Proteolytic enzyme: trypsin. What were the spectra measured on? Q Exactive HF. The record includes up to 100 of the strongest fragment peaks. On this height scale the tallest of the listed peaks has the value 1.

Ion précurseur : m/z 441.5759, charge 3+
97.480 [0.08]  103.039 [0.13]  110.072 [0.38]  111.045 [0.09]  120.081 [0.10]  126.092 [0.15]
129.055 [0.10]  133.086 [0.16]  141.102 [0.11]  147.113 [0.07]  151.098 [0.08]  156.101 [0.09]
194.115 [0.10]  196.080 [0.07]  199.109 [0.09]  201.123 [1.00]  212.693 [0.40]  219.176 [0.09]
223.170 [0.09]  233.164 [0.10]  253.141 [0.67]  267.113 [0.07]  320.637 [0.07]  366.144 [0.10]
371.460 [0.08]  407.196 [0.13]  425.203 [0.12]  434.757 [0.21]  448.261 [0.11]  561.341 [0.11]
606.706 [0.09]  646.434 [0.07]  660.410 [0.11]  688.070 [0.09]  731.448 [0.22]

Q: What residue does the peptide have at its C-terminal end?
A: Lysine, symbol K.

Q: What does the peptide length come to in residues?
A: Its length is 11 residues.

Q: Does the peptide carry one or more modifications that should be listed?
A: Affirmative: acetylation on K9.

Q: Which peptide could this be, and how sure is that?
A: DLPEHAVLK[Acetyl]MK [good]; alternatively DLPEHAVLKMK[Acetyl] [speculative]

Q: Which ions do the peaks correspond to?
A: 201.12 (a2); 110.07 (immonium H); 731.45 (y6); 434.76 (y7^2+); 126.09 (immonium K(ac)-NH3); 660.41 (y5); 561.34 (y4); 448.26 (y3); 147.11 (y1)

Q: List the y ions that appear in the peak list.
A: y1, y3, y4, y5, y6 and y7.

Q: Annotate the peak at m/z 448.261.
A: For m/z 448.261, the assignment is y3: the last 3 residues (KMK), charge 1+.

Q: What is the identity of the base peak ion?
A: The signal at m/z 201.123 corresponds to a2, namely the first 2 residues (DL), charge 1+, minus CO.

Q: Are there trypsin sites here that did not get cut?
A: Zero.